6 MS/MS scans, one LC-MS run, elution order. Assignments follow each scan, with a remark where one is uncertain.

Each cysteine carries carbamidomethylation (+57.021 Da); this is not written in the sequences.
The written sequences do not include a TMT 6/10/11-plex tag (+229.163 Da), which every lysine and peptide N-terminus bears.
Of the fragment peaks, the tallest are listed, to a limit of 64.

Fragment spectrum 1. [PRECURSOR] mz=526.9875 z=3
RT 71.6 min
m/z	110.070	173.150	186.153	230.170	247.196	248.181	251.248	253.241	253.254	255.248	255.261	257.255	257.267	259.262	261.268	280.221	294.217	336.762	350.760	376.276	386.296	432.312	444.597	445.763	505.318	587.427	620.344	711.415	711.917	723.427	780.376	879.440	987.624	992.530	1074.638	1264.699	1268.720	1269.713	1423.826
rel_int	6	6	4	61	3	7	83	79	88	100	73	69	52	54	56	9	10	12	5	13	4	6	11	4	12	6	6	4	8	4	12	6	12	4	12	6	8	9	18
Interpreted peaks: 376.276 = y1, 505.318 = y2, 620.344 = y3, 780.376 = y4, 879.440 = y5, 992.530 = y6, 587.427 = b1, 294.217 = b1^2+, 350.760 = b2^2+, 1074.638 = b5, 230.170 = tag ion
Candidate: KIVCDEK [fairly high]
Formula: C61[13C]12H126N13[15N]3O19S | Monoisotopic mass: 1577.9419 Da | Error: -0.8 ppm | Protein's organism: Mytilus galloprovincialis | Order not shown by the fragments: none

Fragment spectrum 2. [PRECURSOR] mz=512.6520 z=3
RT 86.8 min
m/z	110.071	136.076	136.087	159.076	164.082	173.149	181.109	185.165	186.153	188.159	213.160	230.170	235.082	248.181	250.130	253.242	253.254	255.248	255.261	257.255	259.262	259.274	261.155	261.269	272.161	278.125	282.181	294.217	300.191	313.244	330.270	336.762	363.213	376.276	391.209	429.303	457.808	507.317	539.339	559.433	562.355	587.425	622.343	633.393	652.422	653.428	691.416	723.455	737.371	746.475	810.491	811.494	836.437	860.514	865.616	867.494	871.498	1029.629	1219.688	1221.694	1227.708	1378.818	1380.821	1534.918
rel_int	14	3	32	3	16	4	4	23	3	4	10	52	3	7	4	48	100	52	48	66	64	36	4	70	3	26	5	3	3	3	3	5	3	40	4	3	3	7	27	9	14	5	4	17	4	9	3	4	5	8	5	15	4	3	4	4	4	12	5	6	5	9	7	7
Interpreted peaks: 376.276 = y1, 507.317 = y2, 622.343 = y3, 737.371 = y4, 836.437 = y5, 587.425 = b1, 294.217 = b1^2+, 457.808 = b4^2+, 1029.629 = b5, 559.433 = a1, 230.170 = tag ion
Candidate: KIVDDMK [fairly high]
Formula: C60[13C]12H125N12[15N]3O18S | Monoisotopic mass: 1534.9361 Da | Error: -1.3 ppm | Protein's organism: Mytilus galloprovincialis | Order not shown by the fragments: none

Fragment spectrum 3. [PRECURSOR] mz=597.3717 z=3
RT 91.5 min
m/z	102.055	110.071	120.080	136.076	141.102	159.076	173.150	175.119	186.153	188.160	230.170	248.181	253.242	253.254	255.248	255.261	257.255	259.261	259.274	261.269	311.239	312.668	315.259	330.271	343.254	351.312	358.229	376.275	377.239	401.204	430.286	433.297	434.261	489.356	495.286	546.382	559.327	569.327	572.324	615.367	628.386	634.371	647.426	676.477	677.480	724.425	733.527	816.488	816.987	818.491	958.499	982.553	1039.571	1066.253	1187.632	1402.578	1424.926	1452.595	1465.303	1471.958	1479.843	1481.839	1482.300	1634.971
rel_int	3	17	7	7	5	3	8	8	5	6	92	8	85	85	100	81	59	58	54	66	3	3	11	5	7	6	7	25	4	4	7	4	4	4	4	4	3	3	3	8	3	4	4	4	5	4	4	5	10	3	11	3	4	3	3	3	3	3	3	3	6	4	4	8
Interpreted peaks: 376.275 = y1, 733.527 = y2, 724.425 = y9^2+, 343.254 = b1, 430.286 = b2, 615.367 = b4, 958.499 = b7, 1039.571 = b8-H2O, 315.259 = a1, 102.055 = imm E, 230.170 = tag ion
Candidate: ISANVEDVKK [medium]

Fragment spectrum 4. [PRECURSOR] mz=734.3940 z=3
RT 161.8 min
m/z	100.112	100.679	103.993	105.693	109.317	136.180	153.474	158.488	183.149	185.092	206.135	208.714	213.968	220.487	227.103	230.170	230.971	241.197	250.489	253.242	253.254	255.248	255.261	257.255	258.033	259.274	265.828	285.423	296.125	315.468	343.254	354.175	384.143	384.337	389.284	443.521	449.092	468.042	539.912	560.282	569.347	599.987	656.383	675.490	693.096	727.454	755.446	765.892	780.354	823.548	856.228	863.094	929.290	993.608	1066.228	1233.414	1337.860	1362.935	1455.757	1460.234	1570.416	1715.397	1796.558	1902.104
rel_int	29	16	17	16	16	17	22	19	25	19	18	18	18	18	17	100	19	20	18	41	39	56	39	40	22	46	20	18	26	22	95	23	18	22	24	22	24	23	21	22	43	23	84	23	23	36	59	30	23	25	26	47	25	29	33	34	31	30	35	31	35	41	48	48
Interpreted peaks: nothing assigned
Candidate: no confident match

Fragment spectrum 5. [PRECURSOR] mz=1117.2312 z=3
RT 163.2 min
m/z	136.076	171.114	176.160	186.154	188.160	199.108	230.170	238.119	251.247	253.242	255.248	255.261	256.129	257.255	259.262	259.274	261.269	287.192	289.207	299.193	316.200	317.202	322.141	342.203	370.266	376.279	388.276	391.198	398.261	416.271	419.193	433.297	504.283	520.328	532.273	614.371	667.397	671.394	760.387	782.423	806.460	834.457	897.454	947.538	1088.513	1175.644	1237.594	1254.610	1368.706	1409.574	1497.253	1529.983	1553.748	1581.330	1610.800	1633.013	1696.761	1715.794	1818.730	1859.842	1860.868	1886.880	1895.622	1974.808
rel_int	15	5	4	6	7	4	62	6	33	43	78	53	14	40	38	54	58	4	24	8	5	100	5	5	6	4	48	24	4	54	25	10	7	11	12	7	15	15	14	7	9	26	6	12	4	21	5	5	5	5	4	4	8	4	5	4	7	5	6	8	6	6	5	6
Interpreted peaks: nothing assigned
Candidate: no peptide assigned

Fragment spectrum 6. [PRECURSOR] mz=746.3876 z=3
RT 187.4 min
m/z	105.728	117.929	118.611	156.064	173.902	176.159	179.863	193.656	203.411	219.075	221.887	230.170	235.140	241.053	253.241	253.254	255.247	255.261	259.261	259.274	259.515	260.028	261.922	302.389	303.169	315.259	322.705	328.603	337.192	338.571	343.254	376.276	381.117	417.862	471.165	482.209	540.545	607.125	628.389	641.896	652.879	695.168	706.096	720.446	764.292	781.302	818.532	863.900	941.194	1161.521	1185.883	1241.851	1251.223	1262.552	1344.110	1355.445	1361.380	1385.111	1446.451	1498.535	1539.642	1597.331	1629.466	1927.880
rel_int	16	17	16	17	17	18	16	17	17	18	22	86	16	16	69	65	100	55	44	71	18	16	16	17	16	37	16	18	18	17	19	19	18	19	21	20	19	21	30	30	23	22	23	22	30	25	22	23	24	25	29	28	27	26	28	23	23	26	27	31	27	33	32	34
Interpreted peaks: nothing assigned
Candidate: unidentified

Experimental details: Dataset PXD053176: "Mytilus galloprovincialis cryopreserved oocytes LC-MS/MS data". Sample species: Mytilus galloprovincialis. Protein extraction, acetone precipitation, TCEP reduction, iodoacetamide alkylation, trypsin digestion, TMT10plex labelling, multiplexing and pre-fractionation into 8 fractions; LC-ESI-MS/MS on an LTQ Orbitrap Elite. The sample: material: oocytes; multiplexed conditions: seawater control, DMSO 1.5 M, ethylene glycol 1.5 M, each cryoprotectant with flash freezing or monitored slow freezing; fraction: 5. Cleavage enzyme: trypsin. Measured on LTQ Orbitrap Elite.